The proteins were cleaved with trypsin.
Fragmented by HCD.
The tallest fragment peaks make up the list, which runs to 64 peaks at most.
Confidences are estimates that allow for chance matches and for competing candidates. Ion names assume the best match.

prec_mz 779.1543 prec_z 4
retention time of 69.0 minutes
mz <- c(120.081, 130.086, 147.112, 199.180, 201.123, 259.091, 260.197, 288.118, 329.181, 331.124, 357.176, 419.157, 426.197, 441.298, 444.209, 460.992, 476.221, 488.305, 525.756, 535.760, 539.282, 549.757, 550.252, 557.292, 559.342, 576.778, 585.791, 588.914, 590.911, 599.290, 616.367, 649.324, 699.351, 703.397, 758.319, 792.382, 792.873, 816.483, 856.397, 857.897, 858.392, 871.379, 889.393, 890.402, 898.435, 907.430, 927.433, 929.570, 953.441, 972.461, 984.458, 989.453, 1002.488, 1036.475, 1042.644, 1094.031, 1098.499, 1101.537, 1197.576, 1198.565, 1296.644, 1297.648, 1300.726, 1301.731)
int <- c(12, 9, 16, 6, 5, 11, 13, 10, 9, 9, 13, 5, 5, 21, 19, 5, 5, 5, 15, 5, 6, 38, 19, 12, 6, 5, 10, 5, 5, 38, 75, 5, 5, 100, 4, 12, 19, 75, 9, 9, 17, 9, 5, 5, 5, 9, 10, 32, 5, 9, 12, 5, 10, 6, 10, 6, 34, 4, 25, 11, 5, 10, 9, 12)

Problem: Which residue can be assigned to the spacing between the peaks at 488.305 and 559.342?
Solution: The gap is 71.037, which matches alanine (A), residue mass 71.037.

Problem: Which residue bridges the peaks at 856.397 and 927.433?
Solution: Subtraction gives 71.036, which matches the residue mass of alanine (A) (71.037).

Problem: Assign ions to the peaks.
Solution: 147.112 [y1]; 260.197 [y2]; 488.305 [y4]; 559.342 [y5]; 616.367 [y6]; 703.397 [y7]; 816.483 [y8]; 929.570 [y9]; 1042.644 [y10]; 1300.726 [y12]; 856.397 [b7]; 927.433 [b8]; 984.458 [b9]; 1098.499 [b10]; 549.757 [b10++]; 1197.576 [b11]; 599.290 [b11++]; 1296.644 [b12]; 699.351 [b13++]; 792.382 [b15++]; 857.897 [b16++]; 907.430 [b17++]; 1036.475 [b19++]; 130.086 [y1-NH3]; 898.435 [b17-H2O++]; 201.123 [int(VT)]; 259.091 [int(EE)]; 288.118 [int(TGE)]; 329.181 [int(LSGA)]; 331.124 [int(SGAD)]; 357.176 [int(GADI)]; 419.157 [int(TGEM)]; 120.081 [F immonium]; 858.392 [b16++ 13C]; 1301.731 [y12 13C]

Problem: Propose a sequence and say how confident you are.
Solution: {"FPEHTIMAGNVVTGEMVEELILSGADIIK": 0.99}